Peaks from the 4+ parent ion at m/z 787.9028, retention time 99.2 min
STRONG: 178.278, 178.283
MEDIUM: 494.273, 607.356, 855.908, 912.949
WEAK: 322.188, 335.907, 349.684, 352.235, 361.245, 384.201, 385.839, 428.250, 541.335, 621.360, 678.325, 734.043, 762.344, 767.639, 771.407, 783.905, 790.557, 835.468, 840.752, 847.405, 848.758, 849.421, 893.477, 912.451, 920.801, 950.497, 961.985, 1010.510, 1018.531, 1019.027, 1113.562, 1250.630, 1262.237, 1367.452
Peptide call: EGFLEQVNELTHNAGALVIYDEVITAFR 90%
Elemental formula: C142H218N36O45
Calculated monoisotopic mass: 3147.5877 Da
Error: -1.8 ppm
Bond coverage: 9 of 27
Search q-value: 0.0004
Protein: Glutamate-1-semialdehyde 2,1-aminomutase 2 (gsaB, P71084)
Position in protein: 219-246
Identified fragments:
mz,ion
322.188,y2
494.273,y4
607.356,y5
835.468,y7
950.497,y8
1113.562,y9
855.908,b16^2+
912.451,b17^2+
961.985,b18^2+
1018.531,b19^2+
912.949,b17^2+ M+1
1019.027,b19^2+ M+1

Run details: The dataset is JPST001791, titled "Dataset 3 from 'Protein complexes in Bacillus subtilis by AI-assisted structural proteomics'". The specimen is from Bacillus subtilis subsp. subtilis str. 168. The sample: strain: 168; material: cells, soluble proteome; treatment: in-cell crosslinking with DSSO; extract: crosslinked peptides enriched by cation exchange and size exclusion chromatography. Digestion: trypsin. Acquired on Orbitrap Fusion Lumos.